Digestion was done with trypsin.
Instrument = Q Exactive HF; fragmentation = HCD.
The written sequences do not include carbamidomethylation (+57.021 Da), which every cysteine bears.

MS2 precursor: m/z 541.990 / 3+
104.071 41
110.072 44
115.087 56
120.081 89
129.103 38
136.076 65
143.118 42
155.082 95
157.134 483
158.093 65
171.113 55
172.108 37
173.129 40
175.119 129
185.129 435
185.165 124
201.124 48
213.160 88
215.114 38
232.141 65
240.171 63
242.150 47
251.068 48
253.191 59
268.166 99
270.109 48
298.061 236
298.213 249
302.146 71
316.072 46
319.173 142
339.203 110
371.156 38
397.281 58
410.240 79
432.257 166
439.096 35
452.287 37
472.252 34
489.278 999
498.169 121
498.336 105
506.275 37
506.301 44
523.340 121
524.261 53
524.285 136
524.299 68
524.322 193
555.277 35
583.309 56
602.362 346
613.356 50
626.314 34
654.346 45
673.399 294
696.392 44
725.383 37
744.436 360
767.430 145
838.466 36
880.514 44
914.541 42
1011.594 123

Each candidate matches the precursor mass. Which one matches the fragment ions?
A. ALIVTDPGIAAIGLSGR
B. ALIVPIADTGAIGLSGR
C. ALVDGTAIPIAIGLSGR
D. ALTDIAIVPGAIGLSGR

ALIVTDPGIAAIGLSGR, labeled A.

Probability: 99%
Peak labels: 143.118 -> internal GI-CO, 155.082 -> internal PG, 157.134 -> a2, 158.093 -> y1-NH3, 171.113 -> internal GI, 173.129 -> internal VT-CO, 175.119 -> y1, 185.129 -> b2, 185.165 -> internal IV-CO, 201.124 -> internal VT, 213.160 -> internal IV, 215.114 -> y2-NH3, 232.141 -> y2, 242.150 -> internal GIA, 268.166 -> internal PGI, 270.109 -> internal DPG, 298.213 -> b3, 302.146 -> y3-NH3, 319.173 -> y3, 339.203 -> internal PGIA, 371.156 -> internal TDPG, 397.281 -> b4, 410.240 -> internal PGIAA, 432.257 -> y4, 472.252 -> y5-NH3, 489.278 -> y5, 506.301 -> y11++, 602.362 -> y6, 613.356 -> b6, 673.399 -> y7, 744.436 -> y8, 767.430 -> b8, 880.514 -> b9, 914.541 -> y10, 1011.594 -> y11